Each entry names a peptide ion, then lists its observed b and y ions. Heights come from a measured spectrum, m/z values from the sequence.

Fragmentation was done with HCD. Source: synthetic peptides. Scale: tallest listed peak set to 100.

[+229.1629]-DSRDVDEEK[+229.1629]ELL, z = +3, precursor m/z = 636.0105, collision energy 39
132.102 : 9% [y1]
245.186 : 6% [y2]
294.669 : 12% [b3^2+]
345.197 : 61% [b1]
352.182 : 53% [b4^2+]
401.716 : 6% [b5^2+]
432.229 : 8% [b2]
459.230 : 100% [b6^2+]
523.751 : 13% [b7^2+]
588.273 : 17% [b8^2+]
588.330 : 3% [b3]
703.357 : 9% [b4]
731.486 : 10% [y4]
781.417 : 29% [y11^2+]
802.426 : 2% [b5]
860.529 : 4% [y5]
917.453 : 11% [b6]
989.572 : 13% [y6]
1046.495 : 3% [b7]
1104.599 : 5% [y7]
1175.538 : 5% [b8]
1203.667 : 4% [y8]

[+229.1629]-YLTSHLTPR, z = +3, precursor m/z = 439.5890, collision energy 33
175.119 : 24% [y1]
272.172 : 20% [y2]
312.185 : 36% [y5^2+]
355.701 : 5% [y6^2+]
373.219 : 51% [y3]
393.234 : 43% [b1]
406.225 : 2% [y7^2+]
416.232 : 18% [b5^2+]
462.767 : 3% [y8^2+]
472.774 : 3% [b6^2+]
486.303 : 100% [y4]
506.318 : 36% [b2]
523.298 : 3% [b7^2+]
607.365 : 41% [b3]
623.362 : 20% [y5]
694.397 : 68% [b4]
710.394 : 9% [y6]
811.442 : 5% [y7]
831.456 : 4% [b5]
924.526 : 2% [y8]

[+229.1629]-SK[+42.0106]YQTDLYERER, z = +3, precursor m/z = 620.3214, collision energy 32
175.119 : 25% [y1]
230.635 : 22% [y3^2+]
244.158 : 4% [b2^2+]
295.156 : 3% [y4^2+]
304.162 : 5% [y2]
317.202 : 3% [b1]
325.689 : 4% [b3^2+]
376.688 : 3% [y5^2+]
389.718 : 5% [b4^2+]
433.230 : 100% [y6^2+]
440.242 : 3% [b5^2+]
460.263 : 3% [y3]
487.308 : 26% [b2]
490.743 : 2% [y7^2+]
497.756 : 3% [b6^2+]
541.267 : 3% [y8^2+]
554.298 : 2% [b7^2+]
589.305 : 2% [y4]
650.371 : 24% [b3]
686.828 : 4% [y10^2+]
752.369 : 2% [y5]
771.881 : 5% [y11^2+]
778.430 : 13% [b4]
842.923 : 15% [b11^2+]
865.453 : 6% [y6]
879.477 : 2% [b5]
980.480 : 2% [y7]
994.504 : 32% [b6]
1270.652 : 3% [b8]

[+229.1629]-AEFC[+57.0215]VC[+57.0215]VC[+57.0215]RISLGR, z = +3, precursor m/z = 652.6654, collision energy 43
175.119 : 80% [y1]
232.140 : 21% [y2]
301.207 : 37% [b1]
345.224 : 12% [y3]
351.224 : 6% [y6^2+]
430.250 : 100% [b2]
432.257 : 41% [y4]
480.774 : 6% [y8^2+]
545.341 : 38% [y5]
577.318 : 72% [b3]
690.339 : 5% [y11^2+]
706.328 : 10% [b9^2+]
737.349 : 67% [b4]
763.873 : 13% [y12^2+]
806.386 : 7% [b11^2+]
828.394 : 6% [y13^2+]
836.417 : 23% [b5]
891.439 : 5% [b13^2+]
996.448 : 10% [b6]

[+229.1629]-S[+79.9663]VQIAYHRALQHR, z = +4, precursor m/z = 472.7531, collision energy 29
175.119 : 11% [y1]
306.511 : 3% [y7^3+]
312.178 : 1% [y2]
360.865 : 5% [y8^3+]
384.544 : 7% [y9^3+]
390.733 : 3% [y6^2+]
397.169 : 4% [b1]
422.239 : 3% [y10^3+]
459.262 : 28% [y7^2+]
496.237 : 3% [b2]
540.794 : 55% [y8^2+]
576.313 : 100% [y9^2+]
624.296 : 28% [b3]
632.855 : 40% [y10^2+]
737.380 : 3% [b4]
808.417 : 1% [b5]

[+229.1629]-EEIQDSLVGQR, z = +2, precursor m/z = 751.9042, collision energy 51
175.119 : 53% [y1]
303.178 : 5% [y2]
359.213 : 56% [b1]
360.199 : 10% [y3]
459.267 : 7% [y4]
488.255 : 100% [b2]
572.352 : 2% [y5]
601.339 : 31% [b3]
659.383 : 16% [y6]
729.398 : 11% [b4]
774.410 : 2% [y7]
844.425 : 38% [b5]
931.457 : 6% [b6]

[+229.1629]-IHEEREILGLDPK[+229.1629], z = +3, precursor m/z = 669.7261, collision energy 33
237.168 : 1% [y2^2+]
343.254 : 8% [b1]
376.276 : 9% [y1]
447.753 : 6% [b5^2+]
473.328 : 91% [y2]
480.313 : 3% [b2]
512.275 : 5% [b6^2+]
568.817 : 5% [b7^2+]
588.355 : 5% [y3]
609.356 : 10% [b3]
625.359 : 8% [b8^2+]
635.390 : 6% [y9^2+]
653.869 : 7% [b9^2+]
699.911 : 15% [y10^2+]
710.411 : 7% [b10^2+]
738.398 : 2% [b4]
758.461 : 6% [y5]
764.433 : 1% [y11^2+]
767.925 : 100% [b11^2+]
832.962 : 9% [y12^2+]
871.545 : 1% [y6]
1534.843 : 6% [b11]

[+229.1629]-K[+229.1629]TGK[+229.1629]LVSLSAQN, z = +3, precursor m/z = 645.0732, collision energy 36
133.061 : 41% [y1]
261.119 : 18% [y2]
294.218 : 9% [b1^2+]
332.156 : 4% [y3]
344.742 : 3% [b2^2+]
373.252 : 3% [b3^2+]
419.188 : 3% [y4]
551.881 : 13% [b4^2+]
587.428 : 5% [b1]
608.423 : 31% [b5^2+]
657.957 : 53% [b6^2+]
688.476 : 3% [b2]
701.473 : 65% [b7^2+]
758.016 : 53% [b8^2+]
801.531 : 100% [b9^2+]
837.050 : 56% [b10^2+]
901.079 : 19% [b11^2+]